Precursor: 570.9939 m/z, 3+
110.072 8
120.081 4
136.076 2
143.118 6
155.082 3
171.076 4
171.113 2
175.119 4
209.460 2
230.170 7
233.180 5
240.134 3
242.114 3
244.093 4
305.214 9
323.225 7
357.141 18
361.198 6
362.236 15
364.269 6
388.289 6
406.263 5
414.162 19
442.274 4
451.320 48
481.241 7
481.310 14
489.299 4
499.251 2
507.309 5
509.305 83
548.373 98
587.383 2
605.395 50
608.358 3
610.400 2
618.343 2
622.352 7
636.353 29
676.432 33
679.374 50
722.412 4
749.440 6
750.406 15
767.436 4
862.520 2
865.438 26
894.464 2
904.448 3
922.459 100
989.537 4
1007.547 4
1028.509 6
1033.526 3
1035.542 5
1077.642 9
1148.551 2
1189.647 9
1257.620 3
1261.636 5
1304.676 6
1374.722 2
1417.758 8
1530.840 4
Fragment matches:
b7 922.459
y2 548.373
b2 509.305
b4 679.374
y3 605.395
y1 451.320
y4 676.432
b6 865.438
int P(ox)GADG 414.162
int P(ox)GAD 357.141
b1 362.236
b5 750.406
a2 481.310
whole tag 305.214
b3 622.352
int GI-CO 143.118
b8 1035.542
immonium F 120.081
int P(ox)G 171.076
a5 722.412
int GAD 244.093
a8 1007.547
int P(ox)GA 242.114
b7-H2O 904.448
int GP 155.082
a7 894.464
int GI 171.113
y3-H2O 587.383
Best match: (tmtpro)-GFP(ox)GADGIAGPK(tmtpro) (0.90)
Modifications: a TMTpro tag on the N-terminus, oxidation on P3 and a TMTpro tag on K12 | Formula: C65[13C]14H125N15[15N]4O22 | Precursor mass error: +0.1 ppm | Explained intensity: 77% | Protein match: Collagen alpha-1(I) chain (COL1A1, A0A9F2KUT7) | Protein's organism: Python bivittatus | Observed mass: 1709.960 Da

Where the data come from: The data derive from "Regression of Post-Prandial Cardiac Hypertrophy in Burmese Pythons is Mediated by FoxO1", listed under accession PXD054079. Taxon: Python bivittatus. Sample details: material: heart ventricle tissue; mixed: pooled feeding timepoints (TMT multiplex). The digesting enzyme was trypsin. Source instrument: Q Exactive HF-X. Peaks come from MaxQuant's processed lists, in which most multiply charged fragments are given as 1+.